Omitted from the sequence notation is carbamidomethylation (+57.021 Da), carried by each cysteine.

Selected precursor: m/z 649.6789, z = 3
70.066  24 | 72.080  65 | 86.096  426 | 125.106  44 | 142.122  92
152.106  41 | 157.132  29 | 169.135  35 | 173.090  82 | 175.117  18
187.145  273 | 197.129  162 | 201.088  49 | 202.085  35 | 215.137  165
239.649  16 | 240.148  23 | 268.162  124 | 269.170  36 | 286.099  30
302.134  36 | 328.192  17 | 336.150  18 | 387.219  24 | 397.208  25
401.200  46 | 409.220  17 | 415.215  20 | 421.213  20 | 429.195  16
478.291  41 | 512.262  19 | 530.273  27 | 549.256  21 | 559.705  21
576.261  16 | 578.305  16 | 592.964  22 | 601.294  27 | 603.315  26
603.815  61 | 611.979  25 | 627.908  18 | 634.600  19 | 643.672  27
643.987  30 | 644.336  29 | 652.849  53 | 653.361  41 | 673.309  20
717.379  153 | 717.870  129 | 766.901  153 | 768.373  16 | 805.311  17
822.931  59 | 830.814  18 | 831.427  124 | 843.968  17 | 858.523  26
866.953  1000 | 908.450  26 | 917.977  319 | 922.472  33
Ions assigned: 175.117 y1 | 478.291 y3 | 239.649 y3(2+) | 397.208 y6(2+) | 603.315 y10(2+) | 652.849 y11(2+) | 717.379 y12(2+) | 766.901 y13(2+) | 831.427 y14(2+) | 866.953 y15(2+) | 611.979 y16(3+) | 215.137 b2 | 415.215 b4 | 644.336 y11-17(2+) | 822.931 y14-17(2+) | 908.450 y16-18(2+) | 197.129 b2-18 | 268.162 b3-18 | 187.145 a2 | 643.672 p-18(3+) | 173.090 TA internal | 201.088 AE internal | 302.134 TAE internal | 401.200 TAEV internal | 429.195 AEVE internal | 72.080 imm. V | 86.096 imm. L/I
ID: LTAEVEVVEALAEDRFR
Estimated confidence: 0.99
Precursor error: +2.0 ppm
Explained intensity: 70%
Cleavages seen: 10 of 16
Measured neutral mass: 1946.015 Da

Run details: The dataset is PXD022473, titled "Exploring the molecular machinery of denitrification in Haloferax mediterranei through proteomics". The sample analysed here came from Haloferax mediterranei ATCC 33500. Conditions of this sample: strain: R-4 (ATCC 33500); material: membrane fraction (detergent micelles); genotype: wild type; treatment: anaerobic with 50 mM nitrate (denitrifying); time: 6 days anaerobic incubation; medium: 20% salt water with 0.5% yeast extract; extract: Triton X-100 solubilised membrane proteins; method: reversed-phase peptide LC, positive ESI QTOF, Auto MS/MS. The proteins had been digested by trypsin. The technique used to fragment the peptides was CID.